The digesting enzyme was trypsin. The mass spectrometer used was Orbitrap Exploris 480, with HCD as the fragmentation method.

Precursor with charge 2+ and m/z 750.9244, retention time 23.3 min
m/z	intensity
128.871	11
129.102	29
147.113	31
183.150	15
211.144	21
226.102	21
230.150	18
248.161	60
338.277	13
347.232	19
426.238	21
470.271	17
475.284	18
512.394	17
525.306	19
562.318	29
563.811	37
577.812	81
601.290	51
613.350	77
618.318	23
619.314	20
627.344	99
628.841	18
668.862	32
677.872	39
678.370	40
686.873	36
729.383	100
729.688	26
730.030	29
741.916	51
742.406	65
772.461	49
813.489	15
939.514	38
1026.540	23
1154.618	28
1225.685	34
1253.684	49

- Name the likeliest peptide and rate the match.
  RGQC(cam)VKPLSGAVTK
Conf.: 0.99
Could also be: none found

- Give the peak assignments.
    129.102 y1-H2O
  147.113 y1
  183.150 int PL-CO
  211.144 int PL
  230.150 y2-H2O
  248.161 y2
  347.232 y3
  426.238 int PLSGA
  470.271 b8++
  475.284 y5
  525.306 int PLSGAV
  562.318 y6
  577.812 b11++
  601.290 b5
  627.344 b12++
  668.862 b13-H2O++
  677.872 b13++
  678.370 b13++ 13C
  729.383 b6
  741.916 parent-H2O++
  742.406 parent-NH3++
  772.461 y8
  939.514 b8
  1026.540 b9
  1154.618 b11
  1225.685 a12
  1253.684 b12

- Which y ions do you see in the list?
  y1, y2, y3, y5, y6 and y8.

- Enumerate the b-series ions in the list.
  b5, b6, b8, b9, b11, b12 and b13.